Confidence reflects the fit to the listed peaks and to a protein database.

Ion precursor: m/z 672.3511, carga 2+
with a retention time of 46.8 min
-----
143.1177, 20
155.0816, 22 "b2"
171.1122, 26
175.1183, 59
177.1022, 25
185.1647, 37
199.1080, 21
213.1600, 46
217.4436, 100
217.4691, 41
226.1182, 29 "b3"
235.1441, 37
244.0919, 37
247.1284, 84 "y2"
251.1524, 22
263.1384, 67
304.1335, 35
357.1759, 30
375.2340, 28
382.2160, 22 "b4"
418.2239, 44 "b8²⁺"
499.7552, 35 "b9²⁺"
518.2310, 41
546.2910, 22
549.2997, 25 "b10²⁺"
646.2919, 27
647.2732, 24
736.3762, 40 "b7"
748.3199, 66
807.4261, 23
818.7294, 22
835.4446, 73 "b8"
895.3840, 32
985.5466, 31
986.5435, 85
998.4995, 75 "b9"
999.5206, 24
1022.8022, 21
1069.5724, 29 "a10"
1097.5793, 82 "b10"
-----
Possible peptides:
* GPAREPQVYVLD | confident, 99%
Backbone bonds with an ion: 7 of 11
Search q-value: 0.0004
Order not shown by the fragments: G1-P2, E5-Q7, L11-D12

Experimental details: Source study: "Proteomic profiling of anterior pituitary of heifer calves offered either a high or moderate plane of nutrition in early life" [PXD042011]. The sample was taken from Bos taurus. Sample conditions: material: anterior pituitary; treatment: high plane of nutrition; time: 21 weeks of age. The digest was prepared with trypsin. Fragment spectra were generated by HCD and measured on Q Exactive HF.